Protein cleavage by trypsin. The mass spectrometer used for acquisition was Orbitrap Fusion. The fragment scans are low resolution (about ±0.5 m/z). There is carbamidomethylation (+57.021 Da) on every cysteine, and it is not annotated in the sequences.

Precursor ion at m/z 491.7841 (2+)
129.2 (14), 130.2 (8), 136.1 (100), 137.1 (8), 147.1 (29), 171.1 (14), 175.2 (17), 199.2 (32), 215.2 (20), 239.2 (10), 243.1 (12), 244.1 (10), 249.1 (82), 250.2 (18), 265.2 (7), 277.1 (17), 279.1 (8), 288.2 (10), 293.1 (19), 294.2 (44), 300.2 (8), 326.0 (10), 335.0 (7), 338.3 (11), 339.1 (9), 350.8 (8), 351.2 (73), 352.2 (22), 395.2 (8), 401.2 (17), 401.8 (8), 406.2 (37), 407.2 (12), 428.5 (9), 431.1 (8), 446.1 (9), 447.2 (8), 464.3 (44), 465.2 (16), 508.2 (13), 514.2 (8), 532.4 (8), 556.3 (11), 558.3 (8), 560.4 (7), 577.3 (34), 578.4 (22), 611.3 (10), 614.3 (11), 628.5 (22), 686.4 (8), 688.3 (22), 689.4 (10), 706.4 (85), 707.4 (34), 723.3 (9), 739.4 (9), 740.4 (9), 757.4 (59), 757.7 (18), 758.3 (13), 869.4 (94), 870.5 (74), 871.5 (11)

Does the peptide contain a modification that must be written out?
Negative.

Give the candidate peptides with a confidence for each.
IYELLGFK
Est. probability: 99%
Competing matches: none

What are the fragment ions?
Y immonium: 136.1
y7: 869.4
y6: 706.4
a2: 249.1
y3: 351.2
y4: 464.3
y2: 294.2
b3: 406.2
y6 isotope: 707.4
y5: 577.3
y1: 147.1
y3 isotope: 352.2
b2: 277.1
y4 isotope: 465.2
b3 isotope: 407.2
b5-H2O: 614.3
y5-NH3: 560.4

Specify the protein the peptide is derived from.
Adenylate/guanylate cyclase (Tery_0647, Q118I7), residues 812 to 819.

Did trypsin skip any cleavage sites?
None were missed.

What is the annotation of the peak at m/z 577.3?
At m/z 577.3 the ion is y5, which denotes the last 5 residues (LLGFK), charge 1+.

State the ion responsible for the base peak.
It is Y immonium at m/z 136.1: the immonium ion of tyrosine.